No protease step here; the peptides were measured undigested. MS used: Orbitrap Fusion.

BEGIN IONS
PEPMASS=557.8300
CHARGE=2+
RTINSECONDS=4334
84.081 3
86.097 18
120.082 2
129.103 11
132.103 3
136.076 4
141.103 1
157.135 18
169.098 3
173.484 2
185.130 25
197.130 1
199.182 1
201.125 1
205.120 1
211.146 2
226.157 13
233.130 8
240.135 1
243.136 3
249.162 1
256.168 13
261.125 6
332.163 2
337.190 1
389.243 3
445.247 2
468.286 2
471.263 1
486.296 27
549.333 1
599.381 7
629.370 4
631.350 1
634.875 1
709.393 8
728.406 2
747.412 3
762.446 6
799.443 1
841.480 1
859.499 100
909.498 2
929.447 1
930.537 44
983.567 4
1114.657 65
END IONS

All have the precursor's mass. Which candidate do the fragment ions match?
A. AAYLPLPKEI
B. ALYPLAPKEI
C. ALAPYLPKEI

The answer is C.

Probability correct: 0.99
Matched peaks: 84.081 immonium K-NH3 | 86.097 immonium L/I | 132.103 y1+ | 136.076 immonium Y | 141.103 int(AP-CO) | 157.135 a2+ | 169.098 int(AP) | 185.130 b2+ | 211.146 int(LP) | 226.157 int(PK) | 233.130 int(PY-CO) | 243.136 y2-H2O+ | 256.168 b3+ | 261.125 int(PY) | 332.163 int(APY) | 389.243 y3+ | 445.247 int(LAPY) | 468.286 y4-H2O+ | 471.263 int(PYLP) | 486.296 y4+ | 599.381 y5+ | 629.370 b6+ | 728.406 int(PYLPKE) | 762.446 y6+ | 859.499 y7+ | 930.537 y8+ | 983.567 b9+ | 1114.657 p+